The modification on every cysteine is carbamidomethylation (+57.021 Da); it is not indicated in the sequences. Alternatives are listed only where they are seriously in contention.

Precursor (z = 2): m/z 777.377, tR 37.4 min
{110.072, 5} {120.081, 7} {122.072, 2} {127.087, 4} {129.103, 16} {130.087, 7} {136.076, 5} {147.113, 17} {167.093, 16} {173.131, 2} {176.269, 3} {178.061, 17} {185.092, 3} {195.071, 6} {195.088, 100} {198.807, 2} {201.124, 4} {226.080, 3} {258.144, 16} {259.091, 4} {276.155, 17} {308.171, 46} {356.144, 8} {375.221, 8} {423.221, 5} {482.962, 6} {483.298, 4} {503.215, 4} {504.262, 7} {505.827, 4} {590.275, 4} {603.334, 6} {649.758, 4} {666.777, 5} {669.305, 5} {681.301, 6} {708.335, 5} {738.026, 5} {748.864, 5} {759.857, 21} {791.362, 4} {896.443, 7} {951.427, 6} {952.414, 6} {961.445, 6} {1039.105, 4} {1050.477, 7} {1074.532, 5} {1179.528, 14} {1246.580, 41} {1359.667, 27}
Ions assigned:
147.113: y1 +K
276.155: y2 +E
375.221: y3 +V
504.262: y4 +E
603.334: y5 +V
961.445: y8 +DQD
1074.532: y9 +I
1246.580: y11 +GD
1359.667: y12 +L
748.864: y13(2+) +H
195.088: b2 +GH
308.171: b3 +L
708.335: b7
951.427: b9 +QD
1050.477: b10 +V
1179.528: b11 +E
590.275: b11(2+)
129.103: y1-H2O
130.087: y1-NH3
258.144: y2-H2O
167.093: a2
110.072: imm(H)
Hits:
  GHLGDIDQDVEVEK	99%
Modifications: none
Molecular formula: C65H104N18O26
Neutral mass: 1552.739 Da

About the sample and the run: The material is from Homo sapiens. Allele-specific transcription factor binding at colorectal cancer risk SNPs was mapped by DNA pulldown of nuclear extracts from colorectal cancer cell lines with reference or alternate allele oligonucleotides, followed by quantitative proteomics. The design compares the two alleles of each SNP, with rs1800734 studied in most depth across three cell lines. Recorded for this sample: strain: LoVo. Frag. method: HCD.